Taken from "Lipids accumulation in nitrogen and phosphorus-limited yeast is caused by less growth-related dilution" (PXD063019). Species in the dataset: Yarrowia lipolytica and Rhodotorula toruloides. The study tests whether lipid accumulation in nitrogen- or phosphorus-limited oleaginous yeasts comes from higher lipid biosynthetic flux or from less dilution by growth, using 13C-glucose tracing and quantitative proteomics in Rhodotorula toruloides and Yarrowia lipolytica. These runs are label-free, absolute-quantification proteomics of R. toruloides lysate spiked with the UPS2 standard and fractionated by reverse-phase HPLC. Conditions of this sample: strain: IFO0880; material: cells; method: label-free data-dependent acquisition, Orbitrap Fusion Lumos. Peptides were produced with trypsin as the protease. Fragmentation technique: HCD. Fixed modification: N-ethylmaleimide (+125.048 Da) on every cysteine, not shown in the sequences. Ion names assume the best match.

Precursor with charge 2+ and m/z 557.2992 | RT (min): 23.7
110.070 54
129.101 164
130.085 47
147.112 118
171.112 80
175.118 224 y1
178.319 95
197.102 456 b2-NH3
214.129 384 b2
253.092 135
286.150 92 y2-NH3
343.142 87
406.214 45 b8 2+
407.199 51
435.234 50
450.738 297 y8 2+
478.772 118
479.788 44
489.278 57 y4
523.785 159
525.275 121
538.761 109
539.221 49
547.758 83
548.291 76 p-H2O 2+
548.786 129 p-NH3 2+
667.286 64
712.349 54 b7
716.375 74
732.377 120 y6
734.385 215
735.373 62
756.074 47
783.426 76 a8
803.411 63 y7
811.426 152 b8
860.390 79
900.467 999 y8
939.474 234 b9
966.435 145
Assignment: GRPAGWSVQR
Reliability: very high
Formula: C48H76N18O13; Theoretical neutral mass: 1112.5839 Da; Residues the ladder does not order: G1-R2, G5-W6